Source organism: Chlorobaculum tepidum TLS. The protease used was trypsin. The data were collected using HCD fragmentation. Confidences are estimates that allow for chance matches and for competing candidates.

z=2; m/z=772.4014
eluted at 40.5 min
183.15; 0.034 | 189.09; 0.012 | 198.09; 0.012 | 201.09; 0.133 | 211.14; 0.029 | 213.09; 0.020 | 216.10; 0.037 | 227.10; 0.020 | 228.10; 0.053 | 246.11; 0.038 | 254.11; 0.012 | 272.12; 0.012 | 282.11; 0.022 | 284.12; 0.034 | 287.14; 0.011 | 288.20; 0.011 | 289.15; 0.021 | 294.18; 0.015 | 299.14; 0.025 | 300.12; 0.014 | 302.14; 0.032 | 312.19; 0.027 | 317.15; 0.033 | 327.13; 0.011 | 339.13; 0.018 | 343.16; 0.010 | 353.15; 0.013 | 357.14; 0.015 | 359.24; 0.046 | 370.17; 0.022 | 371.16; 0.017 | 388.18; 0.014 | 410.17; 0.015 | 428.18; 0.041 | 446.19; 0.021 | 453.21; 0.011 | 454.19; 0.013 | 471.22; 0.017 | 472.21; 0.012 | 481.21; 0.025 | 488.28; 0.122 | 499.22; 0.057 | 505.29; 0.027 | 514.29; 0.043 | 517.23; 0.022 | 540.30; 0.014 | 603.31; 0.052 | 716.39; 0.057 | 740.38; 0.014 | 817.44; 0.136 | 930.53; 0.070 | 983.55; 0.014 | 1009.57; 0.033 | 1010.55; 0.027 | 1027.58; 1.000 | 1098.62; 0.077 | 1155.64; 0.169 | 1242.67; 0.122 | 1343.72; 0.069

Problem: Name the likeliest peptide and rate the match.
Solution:
#1 AETSGAPLTLDEALR 99%

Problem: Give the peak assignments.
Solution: 183.15 = int(PL-CO), 189.09 = int(TS), 198.09 = int(SGA-H2O), 201.09 = b2, 211.14 = int(PL), 216.10 = int(SGA), 228.10 = int(TSG-H2O), 246.11 = int(TSG), 284.12 = b3-H2O, 288.20 = y2, 294.18 = int(PLT-H2O), 302.14 = b3, 312.19 = int(PLT), 317.15 = int(TSGA), 359.24 = y3, 371.16 = b4-H2O, 428.18 = b5-H2O, 446.19 = b5, 488.28 = y4, 499.22 = b6-H2O, 505.29 = y9-H2O++, 514.29 = y9++, 517.23 = b6, 540.30 = int(PLTLD), 603.31 = y5, 716.39 = y6, 817.44 = y7, 930.53 = y8, 1009.57 = y9-H2O, 1010.55 = y9-NH3, 1027.58 = y9, 1098.62 = y10, 1155.64 = y11, 1242.67 = y12, 1343.72 = y13

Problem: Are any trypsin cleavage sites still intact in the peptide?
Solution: Zero.

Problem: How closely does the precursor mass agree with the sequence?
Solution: Computed m/z 772.4018, giving -0.5 ppm error.

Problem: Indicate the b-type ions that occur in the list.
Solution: b2, b3, b5 and b6.